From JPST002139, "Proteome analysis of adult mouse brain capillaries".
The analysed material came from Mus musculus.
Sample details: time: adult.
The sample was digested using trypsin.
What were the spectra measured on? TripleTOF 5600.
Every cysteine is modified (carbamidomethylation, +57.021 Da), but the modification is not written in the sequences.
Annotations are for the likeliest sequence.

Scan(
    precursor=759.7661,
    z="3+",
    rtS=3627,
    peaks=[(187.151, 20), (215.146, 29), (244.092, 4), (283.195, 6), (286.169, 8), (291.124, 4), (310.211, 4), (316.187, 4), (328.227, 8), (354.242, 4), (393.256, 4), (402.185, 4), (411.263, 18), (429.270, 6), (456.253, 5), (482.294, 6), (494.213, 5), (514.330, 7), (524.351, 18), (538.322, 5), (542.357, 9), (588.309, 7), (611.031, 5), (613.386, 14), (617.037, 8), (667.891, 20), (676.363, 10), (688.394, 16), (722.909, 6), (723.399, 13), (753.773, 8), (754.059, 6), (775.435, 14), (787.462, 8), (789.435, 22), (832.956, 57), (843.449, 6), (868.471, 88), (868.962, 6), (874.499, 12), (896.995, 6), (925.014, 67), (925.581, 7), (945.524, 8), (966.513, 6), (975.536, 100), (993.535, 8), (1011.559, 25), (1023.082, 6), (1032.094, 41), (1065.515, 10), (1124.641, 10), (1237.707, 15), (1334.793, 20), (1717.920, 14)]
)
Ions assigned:
y6 676.363
y7 775.435
y8 874.499
y9 1011.559
y10 1124.641
y11 1237.707
y12 1334.793
y12^2+ 667.891
y14^2+ 789.435
y15^2+ 832.956
y16^2+ 868.471
y17^2+ 925.014
y18^2+ 975.536
y19^2+ 1032.094
b3 328.227
b4 429.270
b5 542.357
b6 613.386
y5-H2O^2+ 286.169
y9-H2O 993.535
y13-H2O^2+ 722.909
y13-NH3^2+ 723.399
y16-H2O 1717.920
y18-H2O^2+ 966.513
y19-H2O^2+ 1023.082
b3-H2O 310.211
b4-H2O 411.263
b5-H2O 524.351
precursor-H2O^3+ 753.773
internal DQ 244.092
Likeliest peptide: TLITLASDQPLLHVVSQSNLK
P(correct): 99%
Precursor mass error: +1.1 ppm
Intensity explained: 77%
Cleavages seen: 13 of 20
Protein match: Laminin subunit alpha-1 (Lama1, P19137)
Protein's organism: Mus musculus